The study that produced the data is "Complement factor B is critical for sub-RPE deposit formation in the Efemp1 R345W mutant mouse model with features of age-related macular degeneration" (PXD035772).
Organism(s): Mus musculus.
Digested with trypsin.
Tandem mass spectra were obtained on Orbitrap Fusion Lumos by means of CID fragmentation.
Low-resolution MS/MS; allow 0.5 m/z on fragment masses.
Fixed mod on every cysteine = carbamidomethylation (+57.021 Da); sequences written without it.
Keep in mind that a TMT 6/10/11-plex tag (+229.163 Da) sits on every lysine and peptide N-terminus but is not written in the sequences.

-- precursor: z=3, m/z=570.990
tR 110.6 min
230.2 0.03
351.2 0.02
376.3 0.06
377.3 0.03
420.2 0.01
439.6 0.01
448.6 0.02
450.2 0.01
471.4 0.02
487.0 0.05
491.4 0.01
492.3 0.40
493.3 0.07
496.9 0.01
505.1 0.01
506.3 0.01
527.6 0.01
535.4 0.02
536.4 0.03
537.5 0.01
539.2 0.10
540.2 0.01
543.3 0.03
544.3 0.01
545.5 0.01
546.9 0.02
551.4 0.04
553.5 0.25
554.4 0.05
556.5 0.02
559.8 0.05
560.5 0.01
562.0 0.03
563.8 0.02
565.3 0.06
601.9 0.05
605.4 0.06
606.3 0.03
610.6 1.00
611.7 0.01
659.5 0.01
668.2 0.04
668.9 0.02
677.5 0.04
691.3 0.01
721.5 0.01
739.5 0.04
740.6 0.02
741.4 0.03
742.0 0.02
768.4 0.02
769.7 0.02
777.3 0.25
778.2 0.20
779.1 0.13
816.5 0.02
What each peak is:
376.3,y1+ +K
539.2,y2+ +Y
739.5,y4+ +EA
492.3,b2+ +FD
605.4,b3+ +L
487.0,b6++ +PNR
551.4,b7++ +E
610.6,y8++ or y3+
493.3,b2+ 13C
540.2,y2+ 13C
606.3,b3+ 13C
740.6,y4+ 13C
Shortlist: {"FDLPNREAYK": "confident, 99%"}
Modified residues: only the fixed ones
Molecular formula: C73[13C]8H125N17[15N]2O21
Matched intensity: 52%
Bonds covered: 6 of 9
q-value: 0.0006
Precursor neutral mass: 1709.948 Da
Order not fixed by the main ion series: F1-D2, P4-R6